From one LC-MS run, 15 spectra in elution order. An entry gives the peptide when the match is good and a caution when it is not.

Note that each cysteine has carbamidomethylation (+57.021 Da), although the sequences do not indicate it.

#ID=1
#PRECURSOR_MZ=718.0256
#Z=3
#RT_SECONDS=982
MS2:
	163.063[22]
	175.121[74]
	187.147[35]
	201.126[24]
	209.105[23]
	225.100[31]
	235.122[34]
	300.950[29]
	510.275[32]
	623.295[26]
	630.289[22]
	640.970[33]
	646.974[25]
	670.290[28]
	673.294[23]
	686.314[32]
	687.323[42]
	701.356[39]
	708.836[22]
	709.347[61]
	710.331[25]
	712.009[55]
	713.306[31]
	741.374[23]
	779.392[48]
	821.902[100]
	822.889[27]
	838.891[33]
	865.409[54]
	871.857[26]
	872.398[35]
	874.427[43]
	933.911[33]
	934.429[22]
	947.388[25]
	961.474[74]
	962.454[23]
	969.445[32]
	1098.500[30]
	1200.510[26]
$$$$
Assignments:
175.12,y1 +R
874.43,y8
961.47,y9 +S
1098.50,y10 +H
687.32,y13++ +SST
821.90,y16++ +PAT
865.41,y17++ +S
969.45,y19++ +AH
510.28,b5
779.39,b8 +PAT
187.15,a2
712.01,parent-H2O+++
209.11,int AH
225.10,int HS
Top candidate: TLAHSPATSSTHSEEGAEAIR (highly likely, 90%)
Modifications: none
Precursor error: +16.6 ppm
From protein: AP-5 complex subunit zeta-1 (AP5Z1, O43299)
Location: 728-748
Order not shown by the fragments: T1-L2, A3-H4, P6-T8, S9-T11, E14-I20

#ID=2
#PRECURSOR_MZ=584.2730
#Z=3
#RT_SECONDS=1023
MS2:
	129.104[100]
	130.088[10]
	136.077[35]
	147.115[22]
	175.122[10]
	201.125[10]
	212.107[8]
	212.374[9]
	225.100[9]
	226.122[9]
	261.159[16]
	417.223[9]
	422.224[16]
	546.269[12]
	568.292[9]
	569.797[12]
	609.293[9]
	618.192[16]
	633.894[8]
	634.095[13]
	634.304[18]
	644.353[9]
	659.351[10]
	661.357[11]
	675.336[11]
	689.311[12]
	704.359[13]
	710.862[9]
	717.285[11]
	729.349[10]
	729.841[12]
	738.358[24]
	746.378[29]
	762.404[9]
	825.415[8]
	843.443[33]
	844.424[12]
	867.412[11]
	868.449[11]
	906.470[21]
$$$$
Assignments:
147.12,y1 +K
661.36,y6
762.40,y7 +T
906.47,y9 +GS
225.10,b2 +SH
618.19,b5 +MM(+15.99)D
717.29,b6 +V
129.10,y1-H2O
130.09,y1-NH3
201.13,y4-NH3++
689.31,y13-H2O++
Top candidate: SHMM(+15.99)DVQGSTQDSAIK (about even, 45%); else SHM(+15.99)MDVQGSTQDSAIK (about even, 40%)
The fragments leave the site open.
From protein: Protein disulfide-isomerase A4 (PDIA4, P13667)
Location: 371-386
Likely interfering peptide: KHHLQPENPGPGGAAPSLEQNR (4+, m/z 584.31): y1 175.12, y3 417.22, y4 546.27, y5 659.35, y7 843.44

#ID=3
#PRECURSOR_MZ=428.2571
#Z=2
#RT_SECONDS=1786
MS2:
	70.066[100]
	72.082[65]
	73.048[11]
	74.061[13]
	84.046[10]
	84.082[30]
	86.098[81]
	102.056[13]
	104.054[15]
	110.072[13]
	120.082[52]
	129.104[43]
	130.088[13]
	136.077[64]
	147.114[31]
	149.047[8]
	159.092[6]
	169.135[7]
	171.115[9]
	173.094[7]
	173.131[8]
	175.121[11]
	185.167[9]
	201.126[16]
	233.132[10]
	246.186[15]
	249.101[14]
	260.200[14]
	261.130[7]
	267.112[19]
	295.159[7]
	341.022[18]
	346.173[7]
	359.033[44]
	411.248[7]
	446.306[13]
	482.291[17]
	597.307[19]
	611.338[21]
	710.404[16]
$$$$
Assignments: no assignments
Top candidate: no peptide assigned

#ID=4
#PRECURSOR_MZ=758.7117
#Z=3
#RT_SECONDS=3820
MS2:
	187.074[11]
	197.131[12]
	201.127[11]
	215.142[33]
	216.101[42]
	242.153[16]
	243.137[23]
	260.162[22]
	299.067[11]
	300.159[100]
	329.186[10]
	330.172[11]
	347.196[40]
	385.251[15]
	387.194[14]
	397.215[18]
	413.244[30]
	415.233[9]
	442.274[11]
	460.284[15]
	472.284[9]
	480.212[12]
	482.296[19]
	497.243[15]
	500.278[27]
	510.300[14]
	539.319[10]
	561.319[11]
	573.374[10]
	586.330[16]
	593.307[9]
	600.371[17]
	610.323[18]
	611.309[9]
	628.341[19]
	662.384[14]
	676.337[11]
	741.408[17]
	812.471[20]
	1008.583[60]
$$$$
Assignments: no assignments
Top candidate: unidentified

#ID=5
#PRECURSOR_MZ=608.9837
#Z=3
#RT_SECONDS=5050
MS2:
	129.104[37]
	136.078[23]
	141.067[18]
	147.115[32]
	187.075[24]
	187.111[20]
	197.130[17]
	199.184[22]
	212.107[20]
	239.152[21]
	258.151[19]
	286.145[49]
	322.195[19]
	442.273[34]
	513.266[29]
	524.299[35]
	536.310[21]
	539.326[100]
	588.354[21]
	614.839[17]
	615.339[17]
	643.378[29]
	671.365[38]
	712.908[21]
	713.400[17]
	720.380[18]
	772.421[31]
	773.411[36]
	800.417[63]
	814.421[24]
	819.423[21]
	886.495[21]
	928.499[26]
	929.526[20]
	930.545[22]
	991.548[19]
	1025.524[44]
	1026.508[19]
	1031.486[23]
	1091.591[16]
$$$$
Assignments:
814.42,b7
199.18,a2
136.08,imm Y
Top candidate: ILTEHGYRFTTMAER (about even, 60%); else none of these (about even, 40%)

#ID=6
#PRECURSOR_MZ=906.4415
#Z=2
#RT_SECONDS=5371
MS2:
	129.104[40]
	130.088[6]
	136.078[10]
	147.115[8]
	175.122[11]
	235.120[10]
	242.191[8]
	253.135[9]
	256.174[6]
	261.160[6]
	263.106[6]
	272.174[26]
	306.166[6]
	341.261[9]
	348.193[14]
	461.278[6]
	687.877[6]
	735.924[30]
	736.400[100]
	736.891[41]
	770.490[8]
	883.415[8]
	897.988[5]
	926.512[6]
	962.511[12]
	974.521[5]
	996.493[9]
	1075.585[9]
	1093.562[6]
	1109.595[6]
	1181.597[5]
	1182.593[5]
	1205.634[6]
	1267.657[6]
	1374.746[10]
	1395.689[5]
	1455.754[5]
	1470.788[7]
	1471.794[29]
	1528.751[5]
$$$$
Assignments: no assignments
Top candidate: none found

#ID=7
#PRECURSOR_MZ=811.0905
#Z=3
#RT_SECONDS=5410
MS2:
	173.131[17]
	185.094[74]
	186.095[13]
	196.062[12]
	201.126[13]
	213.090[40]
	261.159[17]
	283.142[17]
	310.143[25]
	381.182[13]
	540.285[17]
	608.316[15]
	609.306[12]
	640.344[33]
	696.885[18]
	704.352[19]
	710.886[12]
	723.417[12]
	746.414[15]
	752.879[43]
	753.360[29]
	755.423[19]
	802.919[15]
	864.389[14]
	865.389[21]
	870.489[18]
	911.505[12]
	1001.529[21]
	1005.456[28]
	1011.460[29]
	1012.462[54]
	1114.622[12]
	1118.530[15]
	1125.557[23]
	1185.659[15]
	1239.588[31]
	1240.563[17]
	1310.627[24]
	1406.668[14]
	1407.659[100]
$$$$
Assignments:
1005.46,y8
1118.53,y9 +L
723.42,b6
870.49,b7 +F
1001.53,b8 +M
1114.62,b9 +L
1185.66,b10 +A
Top candidate: LRPNLEFMLAQLNYEHETGR (highly likely, 90%)
Modifications: none
Precursor error: +15.7 ppm
From protein: Small subunit processome component 20 homolog (UTP20, O75691)
Location: 2281-2300
Order not shown by the fragments: L1-E6, N13-R20

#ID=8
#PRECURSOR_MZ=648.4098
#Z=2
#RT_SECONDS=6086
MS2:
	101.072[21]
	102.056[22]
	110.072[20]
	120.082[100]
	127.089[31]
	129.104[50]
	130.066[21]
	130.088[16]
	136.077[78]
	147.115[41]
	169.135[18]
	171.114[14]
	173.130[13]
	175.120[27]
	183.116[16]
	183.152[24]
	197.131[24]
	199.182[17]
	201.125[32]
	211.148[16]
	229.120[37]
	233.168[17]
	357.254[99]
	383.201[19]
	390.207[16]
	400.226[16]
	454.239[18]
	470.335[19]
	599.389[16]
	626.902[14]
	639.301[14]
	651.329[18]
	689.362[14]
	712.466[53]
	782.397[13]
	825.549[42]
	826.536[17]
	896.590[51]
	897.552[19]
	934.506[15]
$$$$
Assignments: no assignments
Top candidate: unknown

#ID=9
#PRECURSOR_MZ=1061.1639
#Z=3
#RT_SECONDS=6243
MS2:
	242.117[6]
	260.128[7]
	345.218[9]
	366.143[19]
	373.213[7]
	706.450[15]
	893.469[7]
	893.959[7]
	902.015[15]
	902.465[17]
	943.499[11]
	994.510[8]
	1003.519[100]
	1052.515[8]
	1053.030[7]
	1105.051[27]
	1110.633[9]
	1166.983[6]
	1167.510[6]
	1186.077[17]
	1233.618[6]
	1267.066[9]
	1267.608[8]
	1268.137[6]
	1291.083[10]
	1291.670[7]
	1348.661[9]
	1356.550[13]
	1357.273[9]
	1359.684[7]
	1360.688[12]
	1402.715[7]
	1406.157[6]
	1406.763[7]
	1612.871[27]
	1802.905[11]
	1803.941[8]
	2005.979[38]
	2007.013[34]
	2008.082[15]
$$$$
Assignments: no assignments
Top candidate: unidentified

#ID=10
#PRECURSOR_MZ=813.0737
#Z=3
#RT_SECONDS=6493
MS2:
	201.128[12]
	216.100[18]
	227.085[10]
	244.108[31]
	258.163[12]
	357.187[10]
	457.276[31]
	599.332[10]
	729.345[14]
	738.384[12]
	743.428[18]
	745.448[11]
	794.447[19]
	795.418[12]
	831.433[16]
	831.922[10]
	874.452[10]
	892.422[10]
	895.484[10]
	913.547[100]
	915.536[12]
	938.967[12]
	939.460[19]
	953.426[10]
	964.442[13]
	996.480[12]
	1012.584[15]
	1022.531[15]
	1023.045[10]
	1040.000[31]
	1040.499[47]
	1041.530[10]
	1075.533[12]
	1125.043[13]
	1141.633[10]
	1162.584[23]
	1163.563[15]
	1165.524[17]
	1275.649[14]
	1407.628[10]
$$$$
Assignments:
1163.56,y10
1040.50,b10
996.48,y18-NH3++
Top candidate: DPSEEAAVLQYASLVGQKCSER (less likely, 35%); else ISGADINSICQESGM(+15.99)LAVRENR selected as M+1 (less likely, 10%); else none of these (about even, 55%)
Another sequence also explains some of the peaks.

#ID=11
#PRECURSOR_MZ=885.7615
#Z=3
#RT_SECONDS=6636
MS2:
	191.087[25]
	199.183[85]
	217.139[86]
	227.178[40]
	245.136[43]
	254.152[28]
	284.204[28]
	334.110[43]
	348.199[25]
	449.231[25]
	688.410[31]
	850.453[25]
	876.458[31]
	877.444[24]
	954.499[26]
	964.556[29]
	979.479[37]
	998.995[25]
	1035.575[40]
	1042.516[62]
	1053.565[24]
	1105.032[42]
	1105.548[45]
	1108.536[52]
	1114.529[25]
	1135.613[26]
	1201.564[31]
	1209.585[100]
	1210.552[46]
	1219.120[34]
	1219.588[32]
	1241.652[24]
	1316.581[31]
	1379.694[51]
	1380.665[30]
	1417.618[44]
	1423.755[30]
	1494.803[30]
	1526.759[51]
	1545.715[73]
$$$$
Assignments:
1105.03,y18++
334.11,b3 +SMD
1380.67,b12
1210.55,y20-NH3++
191.09,a2
Top candidate: SMDLSEYIIRGDDEEWNEVLNK (about even, 50%); else none of these (about even, 50%)

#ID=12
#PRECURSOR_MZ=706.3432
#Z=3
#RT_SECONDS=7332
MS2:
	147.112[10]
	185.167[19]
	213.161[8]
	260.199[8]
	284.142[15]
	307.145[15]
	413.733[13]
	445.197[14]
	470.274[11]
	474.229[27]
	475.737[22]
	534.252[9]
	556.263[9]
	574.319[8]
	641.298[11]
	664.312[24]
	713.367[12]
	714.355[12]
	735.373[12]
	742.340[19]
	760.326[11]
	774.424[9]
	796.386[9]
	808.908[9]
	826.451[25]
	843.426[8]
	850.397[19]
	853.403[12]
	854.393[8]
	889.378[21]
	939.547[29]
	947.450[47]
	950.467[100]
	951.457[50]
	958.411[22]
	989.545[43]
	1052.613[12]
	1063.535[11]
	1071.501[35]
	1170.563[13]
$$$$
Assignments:
147.11,y1 +K
307.15,y2 +C
958.41,b7
1071.50,b8 +L
1170.56,b9 +V
Top candidate: YQWHVEDLVPWIEDCK (highly likely, 90%)
Modifications: only the fixed ones
Precursor error: +16.7 ppm
From protein: Microtubule-actin cross-linking factor 1, isoforms 1/2/3/4/5 (MACF1, Q9UPN3)
Location: 4913-4928
Order not shown by the fragments: Y1-D7, P10-D14

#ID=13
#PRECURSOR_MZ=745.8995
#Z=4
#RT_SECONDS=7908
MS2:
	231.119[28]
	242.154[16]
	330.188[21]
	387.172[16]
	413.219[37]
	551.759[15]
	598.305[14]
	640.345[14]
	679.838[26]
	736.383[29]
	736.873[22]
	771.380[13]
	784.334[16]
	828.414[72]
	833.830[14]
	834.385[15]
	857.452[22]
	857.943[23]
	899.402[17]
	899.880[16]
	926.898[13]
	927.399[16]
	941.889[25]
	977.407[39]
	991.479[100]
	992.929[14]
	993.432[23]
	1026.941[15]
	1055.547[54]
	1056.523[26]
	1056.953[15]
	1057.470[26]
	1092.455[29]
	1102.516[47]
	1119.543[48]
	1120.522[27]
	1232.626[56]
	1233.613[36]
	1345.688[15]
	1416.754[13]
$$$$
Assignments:
1055.55,y11
598.31,b11++
679.84,b12++ +Y
736.38,b13++ +I
413.22,y9-H2O++
Top candidate: HRDFPDVISGAYIIEVIPDTPAEAGGLK (about even, 60%); else none of these (about even, 40%)

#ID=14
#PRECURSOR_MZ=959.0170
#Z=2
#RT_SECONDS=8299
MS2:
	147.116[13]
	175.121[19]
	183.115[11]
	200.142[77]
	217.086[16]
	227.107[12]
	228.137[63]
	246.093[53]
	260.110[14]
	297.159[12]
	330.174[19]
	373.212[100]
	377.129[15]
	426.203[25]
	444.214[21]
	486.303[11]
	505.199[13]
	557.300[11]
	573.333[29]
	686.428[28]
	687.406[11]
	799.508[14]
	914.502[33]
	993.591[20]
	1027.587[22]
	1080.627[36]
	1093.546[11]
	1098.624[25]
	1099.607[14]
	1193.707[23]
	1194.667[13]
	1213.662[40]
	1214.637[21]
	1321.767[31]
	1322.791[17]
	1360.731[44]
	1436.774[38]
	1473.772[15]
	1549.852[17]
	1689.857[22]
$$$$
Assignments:
175.12,y1 +R
1360.73,y11
444.21,b4
557.30,b5 +L
426.20,b4-H2O
Top candidate: IQDSLDRLTREAACLR (about even, 60%); else none of these (about even, 40%)

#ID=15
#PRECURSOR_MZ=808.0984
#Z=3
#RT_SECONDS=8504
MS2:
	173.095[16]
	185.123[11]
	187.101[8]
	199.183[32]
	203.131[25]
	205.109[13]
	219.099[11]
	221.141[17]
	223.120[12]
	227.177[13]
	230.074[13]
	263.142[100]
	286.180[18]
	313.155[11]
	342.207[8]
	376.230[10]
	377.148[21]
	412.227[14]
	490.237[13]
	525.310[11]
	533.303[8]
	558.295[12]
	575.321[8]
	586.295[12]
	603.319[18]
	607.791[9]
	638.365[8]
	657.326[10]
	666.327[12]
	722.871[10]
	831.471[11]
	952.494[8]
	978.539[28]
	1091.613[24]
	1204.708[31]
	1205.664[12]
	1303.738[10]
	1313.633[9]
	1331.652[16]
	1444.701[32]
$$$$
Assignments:
525.31,y4
1313.63,y10
657.33,y10++
263.14,b2 +VY
1091.61,b10-H2O
Top candidate: VYVLVMSVFAECLLWSGHRR (about even, 60%); else none of these (about even, 40%)

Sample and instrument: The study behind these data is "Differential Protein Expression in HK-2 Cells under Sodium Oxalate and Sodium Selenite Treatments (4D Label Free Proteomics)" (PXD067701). The sample was obtained from Homo sapiens. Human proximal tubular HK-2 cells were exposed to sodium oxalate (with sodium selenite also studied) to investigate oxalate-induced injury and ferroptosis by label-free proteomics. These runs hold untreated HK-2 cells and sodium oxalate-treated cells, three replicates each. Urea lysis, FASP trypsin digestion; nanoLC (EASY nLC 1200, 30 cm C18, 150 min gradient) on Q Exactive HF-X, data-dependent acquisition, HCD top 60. The peptides result from digestion with trypsin. The fragments were produced by HCD.